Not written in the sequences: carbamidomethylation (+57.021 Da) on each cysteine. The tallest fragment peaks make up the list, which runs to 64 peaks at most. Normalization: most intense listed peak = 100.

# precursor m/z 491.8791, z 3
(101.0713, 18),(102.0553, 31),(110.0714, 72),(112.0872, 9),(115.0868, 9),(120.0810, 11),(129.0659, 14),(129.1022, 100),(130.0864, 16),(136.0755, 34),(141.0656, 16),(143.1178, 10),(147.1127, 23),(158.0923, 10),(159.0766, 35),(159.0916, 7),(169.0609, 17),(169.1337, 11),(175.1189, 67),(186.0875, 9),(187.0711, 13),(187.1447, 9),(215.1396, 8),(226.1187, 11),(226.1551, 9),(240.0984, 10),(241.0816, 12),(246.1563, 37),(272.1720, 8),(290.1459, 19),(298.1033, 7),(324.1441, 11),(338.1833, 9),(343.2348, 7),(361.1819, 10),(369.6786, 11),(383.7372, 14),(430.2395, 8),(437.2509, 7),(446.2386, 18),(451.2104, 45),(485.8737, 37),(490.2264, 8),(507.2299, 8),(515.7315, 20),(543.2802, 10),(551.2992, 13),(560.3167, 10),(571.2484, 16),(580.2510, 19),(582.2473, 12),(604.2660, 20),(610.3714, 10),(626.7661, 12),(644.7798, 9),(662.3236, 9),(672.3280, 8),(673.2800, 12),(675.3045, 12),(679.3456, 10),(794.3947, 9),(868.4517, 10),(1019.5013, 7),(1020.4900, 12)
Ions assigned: y1 at 175.1189; y2 at 290.1459; y4 at 582.2473; y5²⁺ at 369.6786; y6²⁺ at 451.2104; y7²⁺ at 515.7315; y8²⁺ at 580.2510; y9²⁺ at 644.7798; y10²⁺ at 673.2800; b2 at 186.0875; y8-H2O²⁺ at 571.2484; b2-NH3 at 169.0609; b3-NH3 at 298.1033; a1 at 101.0713; a2 at 158.0923; parent-H2O³⁺ at 485.8737; immonium E at 102.0553; immonium R-NH3 at 112.0872; immonium Y at 136.0755
Best hit: QGEEEYRYEDR
Conf.: 0.99
Mods: none | Elemental formula: C61H88N18O25 | Calculated monoisotopic mass: 1472.6168 Da | Explained intensity: 37% | Bond coverage: 9 of 10 | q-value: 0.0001 | Residues the ladder does not order: Y8-E9
Likely co-fragmented peptide: DADKLEQANEDAR (3+), giving b2 at 187.0711; y2 at 246.1563; y3 at 361.1819; y4 at 490.2264; y5 at 604.2660; y6 at 675.3045

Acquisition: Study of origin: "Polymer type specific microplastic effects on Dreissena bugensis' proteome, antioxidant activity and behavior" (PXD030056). The material is from Dreissena rostriformis bugensis. Quagga mussels (Dreissena bugensis) were exposed for nine days to microplastic particles of polyamide, polyethylene terephthalate, polystyrene or polylactic acid, or to ground mussel shell as a natural particle control. Behaviour, antioxidant enzyme activity and the digestive gland proteome were compared between exposure groups. Experimental condition: material: digestive gland. Enzyme: trypsin. MS instrument: Q Exactive HF-X.